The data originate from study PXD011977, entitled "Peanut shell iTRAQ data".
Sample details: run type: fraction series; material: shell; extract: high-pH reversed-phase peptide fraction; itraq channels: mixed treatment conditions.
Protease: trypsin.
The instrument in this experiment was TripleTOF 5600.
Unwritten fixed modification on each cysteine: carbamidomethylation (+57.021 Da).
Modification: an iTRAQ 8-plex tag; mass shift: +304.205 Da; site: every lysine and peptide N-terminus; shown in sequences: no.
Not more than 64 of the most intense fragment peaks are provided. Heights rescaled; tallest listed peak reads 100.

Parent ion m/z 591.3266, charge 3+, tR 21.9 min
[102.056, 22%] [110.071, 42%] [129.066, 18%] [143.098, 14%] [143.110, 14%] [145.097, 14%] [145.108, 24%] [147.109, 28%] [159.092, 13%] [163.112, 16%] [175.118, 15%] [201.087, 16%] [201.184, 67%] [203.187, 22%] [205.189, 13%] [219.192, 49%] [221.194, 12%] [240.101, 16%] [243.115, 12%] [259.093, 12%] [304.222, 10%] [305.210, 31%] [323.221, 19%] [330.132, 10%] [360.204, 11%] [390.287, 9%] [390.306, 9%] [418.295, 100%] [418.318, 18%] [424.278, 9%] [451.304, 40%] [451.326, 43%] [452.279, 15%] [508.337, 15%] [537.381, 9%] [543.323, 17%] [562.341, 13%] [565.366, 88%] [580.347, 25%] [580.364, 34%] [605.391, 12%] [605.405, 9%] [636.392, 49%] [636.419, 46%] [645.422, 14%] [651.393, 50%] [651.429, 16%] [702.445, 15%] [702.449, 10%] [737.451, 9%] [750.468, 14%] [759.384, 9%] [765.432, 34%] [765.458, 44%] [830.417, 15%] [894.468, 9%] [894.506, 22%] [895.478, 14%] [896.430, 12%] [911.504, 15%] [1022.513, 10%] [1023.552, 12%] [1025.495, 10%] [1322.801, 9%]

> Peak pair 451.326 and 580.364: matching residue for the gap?
Difference 129.038, in line with glutamate (E) (residue mass 129.043).

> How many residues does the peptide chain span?
Peptide length = 10 residues.

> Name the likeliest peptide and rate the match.
LFAEEQVAEK
Estimated confidence: very strong

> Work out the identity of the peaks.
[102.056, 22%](immonium E) [110.071, 42%](?) [129.066, 18%](?) [143.098, 14%](?) [143.110, 14%](?) [145.097, 14%](?) [145.108, 24%](?) [147.109, 28%](?) [159.092, 13%](?) [163.112, 16%](?) [175.118, 15%](?) [201.087, 16%](?) [201.184, 67%](?) [203.187, 22%](?) [205.189, 13%](?) [219.192, 49%](?) [221.194, 12%](?) [240.101, 16%](?) [243.115, 12%](?) [259.093, 12%](?) [304.222, 10%](?) [305.210, 31%](whole tag) [323.221, 19%](?) [330.132, 10%](internal AEE) [360.204, 11%](?) [390.287, 9%](?) [390.306, 9%](a1) [418.295, 100%](b1) [418.318, 18%](?) [424.278, 9%](?) [451.304, 40%](?) [451.326, 43%](y1) [452.279, 15%](?) [508.337, 15%](?) [537.381, 9%](?) [543.323, 17%](?) [562.341, 13%](y2-H2O) [565.366, 88%](b2) [580.347, 25%](?) [580.364, 34%](y2) [605.391, 12%](?) [605.405, 9%](?) [636.392, 49%](b3) [636.419, 46%](?) [645.422, 14%](?) [651.393, 50%](y3) [651.429, 16%](?) [702.445, 15%](?) [702.449, 10%](?) [737.451, 9%](a4) [750.468, 14%](y4) [759.384, 9%](?) [765.432, 34%](b4) [765.458, 44%](?) [830.417, 15%](?) [894.468, 9%](?) [894.506, 22%](?) [895.478, 14%](?) [896.430, 12%](?) [911.504, 15%](?) [1022.513, 10%](?) [1023.552, 12%](?) [1025.495, 10%](?) [1322.801, 9%](?)

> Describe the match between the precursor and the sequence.
The theoretical m/z is 591.3399, which gives an error of -22.4 ppm.